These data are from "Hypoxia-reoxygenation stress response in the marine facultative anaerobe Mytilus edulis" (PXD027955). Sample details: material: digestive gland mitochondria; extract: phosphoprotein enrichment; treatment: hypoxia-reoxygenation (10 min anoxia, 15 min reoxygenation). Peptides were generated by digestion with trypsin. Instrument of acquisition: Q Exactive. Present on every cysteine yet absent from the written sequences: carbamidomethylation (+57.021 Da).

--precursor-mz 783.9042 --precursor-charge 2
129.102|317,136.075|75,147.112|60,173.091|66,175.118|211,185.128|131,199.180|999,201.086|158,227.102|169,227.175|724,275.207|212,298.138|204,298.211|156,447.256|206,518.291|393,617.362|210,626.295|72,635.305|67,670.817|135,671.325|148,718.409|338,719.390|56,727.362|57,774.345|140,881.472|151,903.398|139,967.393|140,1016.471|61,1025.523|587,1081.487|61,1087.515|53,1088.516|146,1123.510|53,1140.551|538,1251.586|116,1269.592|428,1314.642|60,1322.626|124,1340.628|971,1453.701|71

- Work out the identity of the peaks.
  129.10 = y1-H2O; 136.08 = Imm-Y; 147.11 = y1; 173.09 = internal AE-CO; 185.13 = internal LA; 199.18 = a2; 201.09 = internal AE; 227.18 = b2; 275.21 = y2; 298.21 = b3; 447.26 = y4; 518.29 = y5; 617.36 = y6; 626.30 = y12-H2O++; 635.31 = y12++; 670.82 = y13++; 718.41 = y7; 727.36 = y14++; 881.47 = y8; 1025.52 = y10; 1140.55 = y11; 1251.59 = y12-H2O; 1269.59 = y12; 1322.63 = y13-H2O; 1340.63 = y13; 1453.70 = y14

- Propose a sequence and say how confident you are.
    ILAEDGSYTVAGDKK [0.99]